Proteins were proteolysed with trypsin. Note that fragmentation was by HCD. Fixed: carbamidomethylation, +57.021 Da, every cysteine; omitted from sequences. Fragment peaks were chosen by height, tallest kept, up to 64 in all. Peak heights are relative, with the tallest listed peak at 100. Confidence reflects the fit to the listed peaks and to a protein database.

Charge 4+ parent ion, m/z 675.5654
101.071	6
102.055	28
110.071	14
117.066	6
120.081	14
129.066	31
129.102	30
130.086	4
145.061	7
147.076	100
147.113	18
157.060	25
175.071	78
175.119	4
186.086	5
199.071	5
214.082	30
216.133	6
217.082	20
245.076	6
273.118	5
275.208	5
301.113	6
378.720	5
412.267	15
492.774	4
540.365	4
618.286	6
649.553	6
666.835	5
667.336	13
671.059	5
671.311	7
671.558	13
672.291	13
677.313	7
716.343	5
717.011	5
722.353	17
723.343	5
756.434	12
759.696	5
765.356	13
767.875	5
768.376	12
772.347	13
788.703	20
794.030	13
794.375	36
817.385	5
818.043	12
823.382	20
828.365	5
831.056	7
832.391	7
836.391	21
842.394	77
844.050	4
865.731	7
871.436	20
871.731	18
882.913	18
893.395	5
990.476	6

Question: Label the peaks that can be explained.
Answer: 147.113 [y1+ +K], 275.208 [y2+ +K], 412.267 [y3+ +H], 540.365 [y4+ +K], 756.434 [y6+ +SE], 378.720 [y6++], 492.774 [y8++ +LD], 767.875 [y13++], 832.391 [y14++ +E], 882.913 [y15++ +T], 990.476 [y17++ +SK], 722.353 [y19+++ +GQ], 765.356 [y20+++ +E], 794.375 [y21+++ +S], 823.382 [y22+++ +S], 842.394 [y23+++ +G], 175.071 [b2+ +SS], 129.102 [y1-H2O+], 130.086 [y1-NH3+], 157.060 [b2-H2O+], 214.082 [b3-H2O+], 301.113 [b4-H2O+], 147.076 [a2+], 671.059 [precursor-H2O++++], 671.311 [precursor-NH3++++], 117.066 [SG-CO internal], 145.061 [SG internal], 186.086 [GQ internal], 199.071 [SE-H2O internal], 216.133 [SK internal], 217.082 [SE internal], 273.118 [GQS internal], 101.071 [Imm-Q], 102.055 [Imm-E], 110.071 [Imm-H], 120.081 [Imm-F], 671.558 [precursor-NH3++++ isotope]

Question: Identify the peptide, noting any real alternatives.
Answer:
  SSGSSEGQSKTESDFSNLDSEKHKK [99%]

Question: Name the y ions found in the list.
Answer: y1, y2, y3, y4, y6, y8, y13, y14, y15, y17, y19, y20, y21, y22 and y23.

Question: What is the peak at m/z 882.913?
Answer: m/z 882.913, ion y15++, the last 15 residues (TESDFSNLDSEKHKK), charge 2+.

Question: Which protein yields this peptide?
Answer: tRNA N(3)-cytidine methyltransferase METTL8, mitochondrial (METTL8, Q9H825), residues 159 to 183.